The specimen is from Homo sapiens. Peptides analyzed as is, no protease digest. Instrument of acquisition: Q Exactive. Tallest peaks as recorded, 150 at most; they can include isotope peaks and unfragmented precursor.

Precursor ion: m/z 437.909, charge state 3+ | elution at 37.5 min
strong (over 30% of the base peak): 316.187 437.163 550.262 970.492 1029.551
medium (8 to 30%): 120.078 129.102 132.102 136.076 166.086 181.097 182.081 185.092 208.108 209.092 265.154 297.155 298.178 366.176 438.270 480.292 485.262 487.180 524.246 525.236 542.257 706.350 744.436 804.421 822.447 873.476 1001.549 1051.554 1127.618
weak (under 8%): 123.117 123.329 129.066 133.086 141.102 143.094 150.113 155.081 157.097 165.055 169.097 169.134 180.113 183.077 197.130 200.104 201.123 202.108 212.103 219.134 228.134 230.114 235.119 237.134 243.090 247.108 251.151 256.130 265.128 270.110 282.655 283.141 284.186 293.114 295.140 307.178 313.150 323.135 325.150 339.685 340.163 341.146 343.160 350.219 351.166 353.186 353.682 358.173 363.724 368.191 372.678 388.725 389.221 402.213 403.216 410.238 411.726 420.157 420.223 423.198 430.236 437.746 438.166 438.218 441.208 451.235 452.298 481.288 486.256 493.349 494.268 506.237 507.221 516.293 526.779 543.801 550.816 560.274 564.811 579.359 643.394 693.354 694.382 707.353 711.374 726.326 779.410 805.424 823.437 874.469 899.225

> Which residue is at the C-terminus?
F, phenylalanine.

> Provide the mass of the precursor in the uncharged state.
1310.705 Da [(m/z − 1.00728) × 3].

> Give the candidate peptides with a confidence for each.
QPVQDTKLHVF
Match probability: 99%

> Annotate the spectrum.
120.078  immonium F
166.086  y1
208.108  b2-18
209.092  b2-17
265.154  y2
307.178  b3-18
343.160  int(VQD)
350.219  int(LHV)
402.213  y3
403.216  y3+i
430.236  y7^2
480.292  int(TKLH)
485.262  y8-18^2
494.268  y8^2
543.801  y9^2
550.262  b5-18
564.811  b10-18^2
643.394  y5
744.436  y6
779.410  b7-18
970.492  y8-17
1029.551  b9-18

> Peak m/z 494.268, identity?
The peak at m/z 494.268 comes from y8^2, that is, the last 8 residues (QDTKLHVF), charge 2+.